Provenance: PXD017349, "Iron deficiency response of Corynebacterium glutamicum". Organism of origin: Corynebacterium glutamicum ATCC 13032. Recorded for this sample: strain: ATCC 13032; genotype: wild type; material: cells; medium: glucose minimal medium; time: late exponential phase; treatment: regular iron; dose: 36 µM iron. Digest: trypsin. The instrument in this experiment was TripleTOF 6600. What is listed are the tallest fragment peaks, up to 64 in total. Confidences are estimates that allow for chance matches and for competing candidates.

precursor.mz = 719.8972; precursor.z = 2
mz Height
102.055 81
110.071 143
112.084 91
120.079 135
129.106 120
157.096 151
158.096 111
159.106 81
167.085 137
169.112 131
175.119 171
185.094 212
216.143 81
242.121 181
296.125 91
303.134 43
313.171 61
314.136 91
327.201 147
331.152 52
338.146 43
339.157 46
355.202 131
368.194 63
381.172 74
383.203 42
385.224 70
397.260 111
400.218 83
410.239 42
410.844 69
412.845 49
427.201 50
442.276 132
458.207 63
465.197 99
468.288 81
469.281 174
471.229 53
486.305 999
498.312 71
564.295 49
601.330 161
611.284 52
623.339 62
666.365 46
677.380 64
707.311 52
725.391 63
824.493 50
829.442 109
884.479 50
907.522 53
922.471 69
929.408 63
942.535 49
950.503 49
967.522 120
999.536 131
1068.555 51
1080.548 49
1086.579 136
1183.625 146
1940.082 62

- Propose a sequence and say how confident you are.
  GVVPSGLIDDPTLR
P(correct): 99%

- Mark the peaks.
  b2 = 157.096, y1 = 175.119, internal DPT-18 = 296.125, internal DPT = 314.136, y4-18 = 468.288, y4-17 = 469.281, y4 = 486.305, y5 = 601.330, y7 = 829.442, y8 = 942.535, y9 = 999.536, y10-18 = 1068.555, y10 = 1086.579, y11 = 1183.625

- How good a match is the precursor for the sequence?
  The m/z should be 719.8986 in theory, so the error is -2.0 ppm.

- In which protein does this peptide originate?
  N-acetylmuramoyl-L-alanine amidase (Cgl3092, Q8NL57), residues 84 to 97.

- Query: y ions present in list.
  y1, y4, y5, y7, y8, y9, y10 and y11.